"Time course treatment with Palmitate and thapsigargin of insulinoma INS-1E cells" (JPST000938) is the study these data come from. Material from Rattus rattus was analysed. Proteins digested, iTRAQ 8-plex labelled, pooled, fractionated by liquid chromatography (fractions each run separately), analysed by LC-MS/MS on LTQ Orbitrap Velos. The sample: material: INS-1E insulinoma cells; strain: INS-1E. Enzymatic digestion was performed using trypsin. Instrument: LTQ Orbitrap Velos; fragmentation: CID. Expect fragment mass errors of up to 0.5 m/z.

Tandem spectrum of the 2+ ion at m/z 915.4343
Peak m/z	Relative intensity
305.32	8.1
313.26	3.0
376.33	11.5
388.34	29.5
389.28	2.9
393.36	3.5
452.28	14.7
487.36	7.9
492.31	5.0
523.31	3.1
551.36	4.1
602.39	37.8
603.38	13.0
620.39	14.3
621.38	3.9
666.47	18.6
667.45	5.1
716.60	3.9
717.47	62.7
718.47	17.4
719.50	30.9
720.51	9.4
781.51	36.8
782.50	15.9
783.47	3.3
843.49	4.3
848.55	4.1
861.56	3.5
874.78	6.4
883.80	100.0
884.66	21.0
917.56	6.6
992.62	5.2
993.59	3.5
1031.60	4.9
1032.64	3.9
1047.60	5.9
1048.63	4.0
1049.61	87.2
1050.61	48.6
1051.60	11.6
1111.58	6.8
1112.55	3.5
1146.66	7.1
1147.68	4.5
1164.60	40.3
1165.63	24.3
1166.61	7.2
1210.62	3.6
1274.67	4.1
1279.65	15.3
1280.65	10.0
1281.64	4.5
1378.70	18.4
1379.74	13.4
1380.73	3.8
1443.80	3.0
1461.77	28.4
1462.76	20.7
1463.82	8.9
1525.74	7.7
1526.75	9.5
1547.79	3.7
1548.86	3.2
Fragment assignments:
* 1049.61 = y(9)
* 1050.61 = y(9) 13C
* 1164.60 = y(10)
* 602.39 = y(4)-H2O
* 781.51 = b(4)
* 719.50 = y(5)
* 1165.63 = y(10) 13C
* 666.47 = b(3)
* 1378.70 = y(12)
* 782.50 = b(4) 13C
* 1279.65 = y(11)
* 452.28 = b(1)
* 620.39 = y(4)
* 1379.74 = y(12) 13C
* 376.33 = y(2)-NH3
* 1280.65 = y(11) 13C
* 720.51 = y(5) 13C
* 1146.66 = y(10)-H2O
* 1111.58 = b(8)
* 992.62 = y(8)
* 667.45 = b(3) 13C
* 492.31 = y(3)
* 1031.60 = y(9)-H2O
* 848.55 = y(6)
* 551.36 = b(2)
* 621.38 = y(4) 13C
* 1210.62 = b(9)
* 393.36 = y(2)
* 993.59 = y(8) 13C
* 1112.55 = b(8) 13C
* 523.31 = a(2)
Possible sequences:
1) (+304.21)-M(+15.99)VDDGSGEVQVW(+31.99)R (good)
Modifications: an iTRAQ 8-plex tag on the N-terminus, oxidation on M1 and dioxidation on W12
Precursor neutral mass: 1828.854 Da
Order taken from the database: S6-G7, W12-R13